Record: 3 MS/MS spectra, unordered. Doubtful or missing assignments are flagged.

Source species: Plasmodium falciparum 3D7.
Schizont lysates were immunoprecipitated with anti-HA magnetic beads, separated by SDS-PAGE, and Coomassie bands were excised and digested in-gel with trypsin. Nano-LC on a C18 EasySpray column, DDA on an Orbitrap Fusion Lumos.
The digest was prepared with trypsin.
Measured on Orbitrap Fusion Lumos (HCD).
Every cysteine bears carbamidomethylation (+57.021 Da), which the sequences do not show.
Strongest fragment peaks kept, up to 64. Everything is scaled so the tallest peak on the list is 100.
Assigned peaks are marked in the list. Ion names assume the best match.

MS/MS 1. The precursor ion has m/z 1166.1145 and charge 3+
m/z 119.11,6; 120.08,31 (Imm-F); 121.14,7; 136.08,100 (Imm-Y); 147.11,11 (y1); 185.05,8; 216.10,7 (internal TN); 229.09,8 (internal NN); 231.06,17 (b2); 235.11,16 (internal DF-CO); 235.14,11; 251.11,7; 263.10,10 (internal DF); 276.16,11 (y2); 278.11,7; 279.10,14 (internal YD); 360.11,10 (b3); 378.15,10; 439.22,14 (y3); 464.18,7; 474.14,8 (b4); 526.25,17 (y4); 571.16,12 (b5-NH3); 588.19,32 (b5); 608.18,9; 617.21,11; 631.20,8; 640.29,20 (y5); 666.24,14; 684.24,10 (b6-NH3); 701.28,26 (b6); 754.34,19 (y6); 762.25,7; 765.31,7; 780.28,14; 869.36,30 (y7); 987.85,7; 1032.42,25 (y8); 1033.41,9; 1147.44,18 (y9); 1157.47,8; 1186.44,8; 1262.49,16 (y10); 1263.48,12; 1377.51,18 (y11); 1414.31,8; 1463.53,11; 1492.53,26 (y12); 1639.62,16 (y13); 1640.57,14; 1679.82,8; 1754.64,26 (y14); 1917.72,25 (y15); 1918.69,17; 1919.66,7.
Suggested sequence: DDENNINNGDTNYVYDFDDDDYDNNSYEK as its M+1 isotope
Confidence: likely
Not ruled out: DDENNINN[+0.9840]GDTNYVYDFDDDDYDNNSYEK, unlikely
The 1 Da shift has two readings: isotope or deamidation.
Protein's organism: Plasmodium falciparum

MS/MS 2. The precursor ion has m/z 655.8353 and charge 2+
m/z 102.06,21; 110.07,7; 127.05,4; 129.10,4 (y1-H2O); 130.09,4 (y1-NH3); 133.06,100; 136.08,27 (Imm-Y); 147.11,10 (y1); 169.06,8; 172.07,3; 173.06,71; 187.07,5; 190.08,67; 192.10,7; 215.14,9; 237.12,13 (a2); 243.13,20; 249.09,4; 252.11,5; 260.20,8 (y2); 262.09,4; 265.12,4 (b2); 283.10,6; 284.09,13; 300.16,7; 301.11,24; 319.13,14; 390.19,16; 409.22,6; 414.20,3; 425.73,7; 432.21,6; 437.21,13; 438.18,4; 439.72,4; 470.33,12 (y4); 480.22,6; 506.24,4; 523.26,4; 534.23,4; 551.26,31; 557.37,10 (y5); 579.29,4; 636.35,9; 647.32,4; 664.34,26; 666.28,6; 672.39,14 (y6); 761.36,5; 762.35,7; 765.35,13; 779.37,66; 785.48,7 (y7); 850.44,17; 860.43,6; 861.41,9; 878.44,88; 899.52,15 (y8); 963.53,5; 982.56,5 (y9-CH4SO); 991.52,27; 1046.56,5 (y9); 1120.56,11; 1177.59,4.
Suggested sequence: YTM[+15.9949]NLDSPLLK
Confidence: probable
Theoretical neutral mass: 1309.6588 Da | Protein's organism: Plasmodium falciparum

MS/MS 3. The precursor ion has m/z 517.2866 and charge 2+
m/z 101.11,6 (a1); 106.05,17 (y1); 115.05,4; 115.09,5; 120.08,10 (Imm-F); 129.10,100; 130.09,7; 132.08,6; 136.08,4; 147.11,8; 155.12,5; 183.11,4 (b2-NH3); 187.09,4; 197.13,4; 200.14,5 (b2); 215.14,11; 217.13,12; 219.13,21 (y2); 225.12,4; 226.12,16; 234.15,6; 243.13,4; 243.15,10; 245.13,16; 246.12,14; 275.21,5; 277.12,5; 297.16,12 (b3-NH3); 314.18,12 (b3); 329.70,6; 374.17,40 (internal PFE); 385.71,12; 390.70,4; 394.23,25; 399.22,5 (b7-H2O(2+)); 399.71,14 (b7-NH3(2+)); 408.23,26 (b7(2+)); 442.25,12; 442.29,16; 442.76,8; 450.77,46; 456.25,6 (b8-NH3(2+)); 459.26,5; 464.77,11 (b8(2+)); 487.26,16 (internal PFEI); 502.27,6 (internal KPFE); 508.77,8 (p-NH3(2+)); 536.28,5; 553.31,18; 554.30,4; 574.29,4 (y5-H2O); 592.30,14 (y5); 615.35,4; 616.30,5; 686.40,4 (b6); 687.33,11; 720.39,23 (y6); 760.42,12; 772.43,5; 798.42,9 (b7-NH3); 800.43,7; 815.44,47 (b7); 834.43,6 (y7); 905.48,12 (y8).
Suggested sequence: KANKPFEIS
Confidence: confident
Theoretical neutral mass: 1032.5604 Da | Protein's organism: Plasmodium falciparum